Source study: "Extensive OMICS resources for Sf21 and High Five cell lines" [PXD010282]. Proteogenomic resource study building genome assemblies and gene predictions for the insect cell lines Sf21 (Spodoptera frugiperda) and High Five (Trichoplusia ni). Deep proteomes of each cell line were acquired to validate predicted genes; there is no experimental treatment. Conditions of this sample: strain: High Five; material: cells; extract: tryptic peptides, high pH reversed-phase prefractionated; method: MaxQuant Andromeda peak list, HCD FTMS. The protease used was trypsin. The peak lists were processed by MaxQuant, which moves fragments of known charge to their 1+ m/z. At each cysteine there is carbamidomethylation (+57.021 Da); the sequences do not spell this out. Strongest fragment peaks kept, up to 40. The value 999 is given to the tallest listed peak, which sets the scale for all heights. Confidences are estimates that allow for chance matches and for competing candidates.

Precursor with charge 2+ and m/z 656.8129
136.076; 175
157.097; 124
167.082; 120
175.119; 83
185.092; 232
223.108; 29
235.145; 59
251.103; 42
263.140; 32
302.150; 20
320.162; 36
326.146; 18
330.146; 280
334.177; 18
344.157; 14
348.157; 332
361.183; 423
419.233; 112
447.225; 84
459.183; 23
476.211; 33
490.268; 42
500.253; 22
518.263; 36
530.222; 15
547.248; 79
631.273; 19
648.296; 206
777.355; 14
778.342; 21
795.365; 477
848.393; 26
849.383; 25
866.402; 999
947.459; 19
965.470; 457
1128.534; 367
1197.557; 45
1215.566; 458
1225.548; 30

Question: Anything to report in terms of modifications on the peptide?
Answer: No, none.

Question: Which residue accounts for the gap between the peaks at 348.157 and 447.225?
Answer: Here the gap is 99.068, a match for valine (V) with its residue mass of 99.068.

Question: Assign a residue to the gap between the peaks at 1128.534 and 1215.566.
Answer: A residue mass of 87.032, that of serine (S), matches the observed gap of 87.032.

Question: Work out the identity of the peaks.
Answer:
175.12 y1 +R
361.18 y3 +GE
476.21 y4 +D
547.25 y5 +A
648.30 y6 +T
795.37 y7 +F
866.40 y8 +A
965.47 y9 +V
1128.53 y10 +Y
1215.57 y11 +S
185.09 b2 +PS
348.16 b3 +Y
447.23 b4 +V
518.26 b5 +A
344.16 y3-NH3
459.18 y4-NH3
530.22 y5-NH3
631.27 y6-NH3
777.36 y7-H2O
778.34 y7-NH3
848.39 y8-H2O
849.38 y8-NH3
947.46 y9-H2O
1197.56 y11-H2O
167.08 b2-H2O
330.15 b3-H2O
500.25 b5-H2O
157.10 a2
320.16 a3
419.23 a4
490.27 a5
223.11 int. SY-CO
235.15 int. YV-CO
251.10 int. SY
263.14 int. YV
334.18 int. YVA
136.08 imm(Y)

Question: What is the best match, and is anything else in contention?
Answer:
#1 PSYVAFTADGER	99%

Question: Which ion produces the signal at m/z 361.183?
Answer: m/z 361.183 = y3; the last 3 residues (GER), charge 1+.

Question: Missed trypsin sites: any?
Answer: None were missed.